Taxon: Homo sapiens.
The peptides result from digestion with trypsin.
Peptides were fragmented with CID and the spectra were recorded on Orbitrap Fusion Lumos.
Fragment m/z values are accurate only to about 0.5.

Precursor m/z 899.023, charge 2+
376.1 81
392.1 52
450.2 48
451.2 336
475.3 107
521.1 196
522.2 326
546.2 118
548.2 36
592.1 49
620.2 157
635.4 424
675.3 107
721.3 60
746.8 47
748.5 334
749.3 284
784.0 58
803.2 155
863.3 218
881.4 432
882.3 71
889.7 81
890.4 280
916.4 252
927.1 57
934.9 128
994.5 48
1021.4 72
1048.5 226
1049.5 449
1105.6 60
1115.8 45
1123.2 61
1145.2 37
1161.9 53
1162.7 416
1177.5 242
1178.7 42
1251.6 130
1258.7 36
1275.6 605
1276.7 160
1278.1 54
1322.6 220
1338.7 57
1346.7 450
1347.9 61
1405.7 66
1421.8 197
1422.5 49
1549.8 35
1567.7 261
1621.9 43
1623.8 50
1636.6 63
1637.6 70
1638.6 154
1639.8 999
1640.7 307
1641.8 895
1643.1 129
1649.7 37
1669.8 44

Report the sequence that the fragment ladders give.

A neutral mass of 1796.031 Da follows from the precursor at m/z 899.023 with charge 2+.

y ladder, starting at 19.018 for water plus a proton, read from the C-terminus:
y1 451.2: +432.2 = K(+304.21)
y2 522.2: +71.0 = A
y3 635.4: +113.2 = L/I
y4 748.5: +113.1 = L/I
y6 1048.5: +300.0 = tentatively H + Y, or N + W, order unknown
y7 1177.5: +129.0 = E
y9 1405.7: +228.2 = tentatively D + L/I, or E + V, or M + P, or N + N, order unknown
The last y ion falls 391.3 short of MH+, which corresponds to S with the terminal +304.21

Series: b; read from: N-terminus; start: a proton (1.007):
b1 392.1: +391.1 = S with the terminal +304.21
b2 521.1: +129.0 = E
b3 620.2: +99.1 = V
b4 749.3: +129.1 = E
b5 863.3: +114.0 = N
b6 1049.5: +186.2 = W
b7 1162.7: +113.2 = L/I
b8 1275.6: +112.9 = L/I
b9 1346.7: +71.1 = A
Between the last b ion and the whole peptide (MH+ - H2O): 432.3 = K(+304.21)

Match = (+304.21)-SEVENWLLAK(+304.21), mass (calc.) = 1796.033 Da. These steps cannot tell L from I.

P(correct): 99%
Peak labels: 451.2 (y1), 522.2 (y2), 635.4 (y3), 748.5 (y4), 1048.5 (y6), 1177.5 (y7), 1405.7 (y9), 392.1 (b1), 521.1 (b2), 620.2 (b3), 749.3 (b4), 863.3 (b5), 1049.5 (b6), 1162.7 (b7), 1275.6 (b8), 1346.7 (b9), 721.3 (a4), 1021.4 (a6), 889.7 (precursor-H2O^2), 1178.7 (y7 13C), 1347.9 (b9 13C)